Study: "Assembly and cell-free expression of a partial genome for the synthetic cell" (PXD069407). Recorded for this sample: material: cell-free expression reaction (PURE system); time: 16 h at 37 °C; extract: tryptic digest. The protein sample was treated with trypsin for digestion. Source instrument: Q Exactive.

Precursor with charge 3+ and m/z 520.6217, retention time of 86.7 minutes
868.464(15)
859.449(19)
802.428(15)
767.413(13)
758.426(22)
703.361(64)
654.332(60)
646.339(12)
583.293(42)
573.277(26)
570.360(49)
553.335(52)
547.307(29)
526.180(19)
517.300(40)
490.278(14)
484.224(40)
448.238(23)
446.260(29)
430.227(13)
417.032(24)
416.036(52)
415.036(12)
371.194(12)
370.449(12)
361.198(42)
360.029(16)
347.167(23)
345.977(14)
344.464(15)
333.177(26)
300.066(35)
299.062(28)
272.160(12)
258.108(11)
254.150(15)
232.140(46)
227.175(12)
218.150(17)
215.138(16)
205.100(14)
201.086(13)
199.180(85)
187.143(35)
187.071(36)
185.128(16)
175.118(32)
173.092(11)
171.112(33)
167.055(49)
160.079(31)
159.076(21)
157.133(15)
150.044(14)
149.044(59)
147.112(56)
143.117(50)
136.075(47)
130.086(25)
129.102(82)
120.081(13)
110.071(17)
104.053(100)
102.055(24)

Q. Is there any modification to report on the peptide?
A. No, none.

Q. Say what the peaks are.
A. y1+ (147.112), y3+ (333.177), y4+ (446.260), y5+ (517.300), y6+ (646.339), y7+ (703.361), y8+ (802.428), y9+ (859.449), y9++ (430.227), b5+ (570.360), b7+ (758.426), y1-H2O+ (129.102), y1-NH3+ (130.086), b5-NH3+ (553.335), int(GEA) (258.108), int(GEAI) (371.194), immonium E (102.055), immonium M (104.053)

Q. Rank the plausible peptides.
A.
1) KITLNMGVGEAIADK (99%)

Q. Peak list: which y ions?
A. y1, y3, y4, y5, y6, y7, y8 and y9.

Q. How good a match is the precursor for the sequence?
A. The m/z calculates to 520.6202, so the error is +2.8 ppm.

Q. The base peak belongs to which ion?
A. Identity of m/z 104.053: immonium M - the immonium ion of methionine.